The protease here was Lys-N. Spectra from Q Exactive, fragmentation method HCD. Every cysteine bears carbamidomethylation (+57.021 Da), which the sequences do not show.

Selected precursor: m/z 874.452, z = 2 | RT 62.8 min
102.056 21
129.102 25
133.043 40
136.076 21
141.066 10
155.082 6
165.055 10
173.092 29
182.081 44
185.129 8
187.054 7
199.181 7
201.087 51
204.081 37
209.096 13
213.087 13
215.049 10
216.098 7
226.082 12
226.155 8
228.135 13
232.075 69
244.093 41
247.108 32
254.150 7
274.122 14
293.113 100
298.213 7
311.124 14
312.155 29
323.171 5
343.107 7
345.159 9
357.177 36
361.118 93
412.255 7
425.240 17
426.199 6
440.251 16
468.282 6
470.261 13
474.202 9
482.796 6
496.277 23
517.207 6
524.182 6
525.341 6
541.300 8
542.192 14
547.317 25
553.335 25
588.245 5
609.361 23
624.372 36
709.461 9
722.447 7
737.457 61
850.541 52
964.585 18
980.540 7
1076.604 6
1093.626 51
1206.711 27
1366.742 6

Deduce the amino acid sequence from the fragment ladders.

The neutral mass of the precursor (m/z 874.452, 2+) is 1746.889 Da.

Reading the y ions from the C-terminus, with water plus a proton (19.018) as the start:
y1 182.081: +163.063 = Y
y2 311.124: +129.043 = E
y4 542.192: +231.068 = a gap that could be A + C(+57.02)
From the final y ion to the whole peptide (MH+): 1205.70 = a gap that this step does not resolve

b-ion ladder, read starting at the N-terminus, from a single proton (1.007):
b2 226.155: +225.148 = a gap that could be K + P
b4 440.251: +214.096 = a gap that could be D + V
b5 553.335: +113.084 = L/I
b6 624.372: +71.037 = A
b7 737.457: +113.085 = L/I
b8 850.541: +113.084 = L/I
b9 964.585: +114.044 = N
b10 1093.626: +129.041 = E
b11 1206.711: +113.085 = L/I
b12 1366.742: +160.031 = C(+57.02)
The whole peptide (MH+ - H2O) lies 363.14 above the last b ion, matching a gap that this step does not resolve

From b 1366.742, y 311.124 and the neutral mass: 71.04 = A

These steps get as far as {225.148}{214.096}LALLNELCAEY, leaving the gaps open. Leu and Ile weigh the same, so both are written L.

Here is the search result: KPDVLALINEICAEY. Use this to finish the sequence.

KP accounts for the 225.148 gap (calc. 225.148).
DV accounts for the 214.096 gap (calc. 214.095).
Calculated mass 1746.886 Da; observed 1746.889 Da.

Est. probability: 99%
Assignments:
y1+: 182.081
y2+: 311.124
y4+: 542.192
b2+: 226.155
b4+: 440.251
b5+: 553.335
b6+: 624.372
b7+: 737.457
b8+: 850.541
b9+: 964.585
b9++: 482.796
b10+: 1093.626
b10++: 547.317
b11+: 1206.711
b12+: 1366.742
y2-H2O+: 293.113
y4-H2O+: 524.182
b3-H2O+: 323.171
b10-NH3+: 1076.604
a4+: 412.255
a5+: 525.341
a7+: 709.461
int. LAL: 298.213
int. PDV: 312.155
int. CAE-H2O: 343.107
int. ICA: 345.159
int. INE: 357.177
int. CAE: 361.118
int. PDVL: 425.240
int. LINE: 470.261
int. EICA: 474.202
int. PDVLA: 496.277
int. NEIC: 517.207
int. PDVLAL: 609.361
immonium E: 102.056
immonium C(cam): 133.043
immonium Y: 136.076